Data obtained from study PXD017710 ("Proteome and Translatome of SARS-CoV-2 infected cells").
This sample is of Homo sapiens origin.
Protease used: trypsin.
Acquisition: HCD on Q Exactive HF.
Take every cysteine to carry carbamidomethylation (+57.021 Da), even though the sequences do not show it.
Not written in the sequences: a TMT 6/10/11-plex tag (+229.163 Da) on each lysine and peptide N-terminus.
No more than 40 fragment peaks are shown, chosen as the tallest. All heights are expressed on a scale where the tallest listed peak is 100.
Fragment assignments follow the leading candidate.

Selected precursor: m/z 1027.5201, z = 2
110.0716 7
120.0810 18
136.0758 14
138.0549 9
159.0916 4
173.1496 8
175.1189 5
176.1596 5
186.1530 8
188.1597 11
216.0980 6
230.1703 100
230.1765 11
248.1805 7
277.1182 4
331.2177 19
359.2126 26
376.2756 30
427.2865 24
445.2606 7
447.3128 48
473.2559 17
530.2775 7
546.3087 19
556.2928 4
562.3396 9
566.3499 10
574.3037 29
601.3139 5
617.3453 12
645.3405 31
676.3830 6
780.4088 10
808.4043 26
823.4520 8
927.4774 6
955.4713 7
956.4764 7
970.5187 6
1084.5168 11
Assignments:
imm(F): 120.0810
imm(Y): 136.0758
int. NT: 216.0980
intact tag: 230.1703
int. FE: 277.1182
a1: 331.2177
b1: 359.2126
y1: 376.2756
a2: 445.2606
y2: 447.3128
b2: 473.2559
a3: 546.3087
b3-18: 556.2928
y3: 562.3396
b3: 574.3037
a4: 617.3453
b4: 645.3405
y4: 676.3830
a5: 780.4088
b5: 808.4043
y5: 823.4520
a6: 927.4774
b6: 955.4713
b6 isotope: 956.4764
y6: 970.5187
b7: 1084.5168
Ranking:
* ENTAYFEFFNDAK (high, 99%)
Mods: only the fixed ones
Molecular formula: C90[13C]8H138N18[15N]2O28
Calculated mass: 2053.0199 Da
Precursor error: +2.8 ppm
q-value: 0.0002
Taxon: Homo sapiens
Precursor neutral mass: 2053.026 Da
Residues the ladder does not order: none